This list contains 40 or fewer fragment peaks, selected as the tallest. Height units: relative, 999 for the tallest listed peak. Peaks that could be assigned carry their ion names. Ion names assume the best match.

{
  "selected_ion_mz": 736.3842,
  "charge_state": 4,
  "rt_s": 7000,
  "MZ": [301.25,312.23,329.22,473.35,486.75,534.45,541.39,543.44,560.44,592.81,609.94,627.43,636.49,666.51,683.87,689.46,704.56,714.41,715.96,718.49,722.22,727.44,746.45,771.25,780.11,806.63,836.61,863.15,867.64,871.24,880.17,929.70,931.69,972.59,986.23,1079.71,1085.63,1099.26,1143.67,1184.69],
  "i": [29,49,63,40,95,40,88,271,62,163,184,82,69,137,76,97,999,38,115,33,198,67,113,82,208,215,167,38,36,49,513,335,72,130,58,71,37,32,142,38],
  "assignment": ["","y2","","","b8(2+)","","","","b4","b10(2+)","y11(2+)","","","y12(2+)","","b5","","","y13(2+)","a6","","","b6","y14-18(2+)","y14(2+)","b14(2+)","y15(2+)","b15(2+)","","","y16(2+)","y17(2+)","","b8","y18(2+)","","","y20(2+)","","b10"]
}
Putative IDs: {"(tmt)-TSAAEGPELVSLQVLDQHPVGTGDHR": "confident, 99%"}
Modifications: a TMT 6/10/11-plex tag on the N-terminus | Monoisotopic mass: 2941.5097 Da | Error: -0.7 ppm | Matched intensity: 54% | Cleavages seen: 12 of 25 | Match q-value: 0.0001 | Protein match: MHC class I polypeptide-related sequence B (MICB, Q29980) | Measured neutral mass: 2941.508 Da

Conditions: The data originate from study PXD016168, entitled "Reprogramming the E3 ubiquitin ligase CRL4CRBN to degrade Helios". The sample derives from Homo sapiens. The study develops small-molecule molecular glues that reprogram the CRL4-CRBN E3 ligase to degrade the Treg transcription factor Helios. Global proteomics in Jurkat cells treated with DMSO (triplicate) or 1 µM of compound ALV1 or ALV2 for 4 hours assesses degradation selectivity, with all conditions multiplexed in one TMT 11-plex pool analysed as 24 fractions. Experimental condition: run type: fraction series; strain: Jurkat; material: cells; health: T-cell acute lymphoblastic leukemia cell line; time: 4 hours; tmt channels: vehicle (DMSO) x3, ALV1 1 µM, ALV2 1 µM; fraction: 11. Digestion was done with trypsin. Which instrument and fragmentation? Orbitrap Fusion Lumos and CID. Fragment tolerance: 0.5 m/z.